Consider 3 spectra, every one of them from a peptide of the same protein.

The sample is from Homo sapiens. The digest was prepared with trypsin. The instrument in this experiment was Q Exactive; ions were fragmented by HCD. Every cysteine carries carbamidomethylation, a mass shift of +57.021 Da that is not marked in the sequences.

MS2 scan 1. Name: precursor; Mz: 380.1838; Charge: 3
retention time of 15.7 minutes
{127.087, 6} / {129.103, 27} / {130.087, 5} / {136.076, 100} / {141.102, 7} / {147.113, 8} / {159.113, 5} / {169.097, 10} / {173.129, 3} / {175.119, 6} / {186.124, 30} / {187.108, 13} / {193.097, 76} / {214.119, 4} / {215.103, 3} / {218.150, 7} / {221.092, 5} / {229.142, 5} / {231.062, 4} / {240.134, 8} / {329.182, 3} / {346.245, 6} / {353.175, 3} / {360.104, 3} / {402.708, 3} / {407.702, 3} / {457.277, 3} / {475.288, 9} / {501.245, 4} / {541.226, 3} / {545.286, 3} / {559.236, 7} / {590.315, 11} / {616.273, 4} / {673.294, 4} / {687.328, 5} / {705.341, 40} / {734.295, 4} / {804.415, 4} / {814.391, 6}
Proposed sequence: GYNVN[Deamidated]DEKAK (confidence 0.99)
Marked peaks: imm. Y at 136.076; a2 at 193.097; y6 at 705.341; int(NV-CO) at 186.124; y1-H2O at 129.103; int(VN[Deamidated]-CO) at 187.108; y5 at 590.315; y4 at 475.288; y1 at 147.113; y2 at 218.150; y3 at 346.245; y6-H2O at 687.328; y1-NH3 at 130.087; b2 at 221.092; y4-H2O(2+) at 229.142; int(N[Deamidated]D) at 231.062; int(NV) at 214.119; y7 at 804.415; y6(2+) at 353.175; y7(2+) at 402.708; int(N[Deamidated]DE) at 360.104; y4-H2O at 457.277; int(VN[Deamidated]) at 215.103; int(EKA) at 329.182

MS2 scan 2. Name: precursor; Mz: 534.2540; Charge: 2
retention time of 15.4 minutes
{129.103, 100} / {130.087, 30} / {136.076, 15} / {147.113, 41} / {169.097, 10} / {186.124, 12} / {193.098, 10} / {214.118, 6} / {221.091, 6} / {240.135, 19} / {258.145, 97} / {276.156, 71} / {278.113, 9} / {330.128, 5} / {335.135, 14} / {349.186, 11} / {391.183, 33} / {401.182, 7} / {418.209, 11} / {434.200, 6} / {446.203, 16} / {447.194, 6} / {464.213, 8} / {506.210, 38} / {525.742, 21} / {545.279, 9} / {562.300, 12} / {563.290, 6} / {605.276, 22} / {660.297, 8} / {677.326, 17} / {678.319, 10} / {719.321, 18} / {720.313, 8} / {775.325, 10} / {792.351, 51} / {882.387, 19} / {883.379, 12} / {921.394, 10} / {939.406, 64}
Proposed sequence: KGYNVN[Deamidated]DEK (confidence 0.99)
Marked peaks: y1-H2O at 129.103; y2-H2O at 258.145; y2 at 276.156; y8 at 939.406; b7 at 792.351; y1 at 147.113; y4 at 506.210; y3 at 391.183; y1-NH3 at 130.087; y5 at 605.276; prec-NH3(2+) at 525.742; y7 at 882.387; y6 at 719.321; b6 at 677.326; b4-NH3 at 446.203; imm. Y at 136.076; int(GYN) at 335.135; b2 at 186.124; b5 at 562.300; b3 at 349.186; b8 at 921.394; b7-NH3 at 775.325; int(GY-CO) at 193.098; b2-NH3 at 169.097; int(YN) at 278.113; b6-NH3 at 660.297; int(GYNV) at 434.200; int(NV) at 214.118; int(GY) at 221.091; int(VN[Deamidated]D) at 330.128

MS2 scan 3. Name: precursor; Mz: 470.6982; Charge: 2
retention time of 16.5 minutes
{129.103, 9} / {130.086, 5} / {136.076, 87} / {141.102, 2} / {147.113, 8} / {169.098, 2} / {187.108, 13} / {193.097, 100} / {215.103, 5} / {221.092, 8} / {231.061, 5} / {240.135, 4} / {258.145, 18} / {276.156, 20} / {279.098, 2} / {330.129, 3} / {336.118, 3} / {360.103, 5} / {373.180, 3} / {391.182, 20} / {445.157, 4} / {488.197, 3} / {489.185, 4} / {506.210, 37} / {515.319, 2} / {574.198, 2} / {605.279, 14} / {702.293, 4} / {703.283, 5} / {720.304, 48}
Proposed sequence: GYN[Deamidated]VN[Deamidated]DEK (confidence 0.99)
Marked peaks: a2 at 193.097; imm. Y at 136.076; y6 at 720.304; y4 at 506.210; y2 at 276.156; y3 at 391.182; y2-H2O at 258.145; y5 at 605.279; int(N[Deamidated]V-CO) at 187.108; y1-H2O at 129.103; y1 at 147.113; b2 at 221.092; y6-NH3 at 703.283; y1-NH3 at 130.086; int(N[Deamidated]D) at 231.061; int(N[Deamidated]V) at 215.103; int(N[Deamidated]DE) at 360.103; int(N[Deamidated]VN[Deamidated]D) at 445.157; y4-NH3 at 489.185; y6-H2O at 702.293; int(N[Deamidated]VN[Deamidated]) at 330.129; y4-H2O at 488.197; b3 at 336.118; int(YN[Deamidated]) at 279.098

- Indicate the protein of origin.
  Brain acid soluble protein 1 (BASP1, P80723).

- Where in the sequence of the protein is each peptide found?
  KGYNVNDEK (10-18), GYNVNDEK (11-18), GYNVNDEKAK (11-20).

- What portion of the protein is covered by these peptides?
  The covered part amounts to 11 of 227 residues (5%).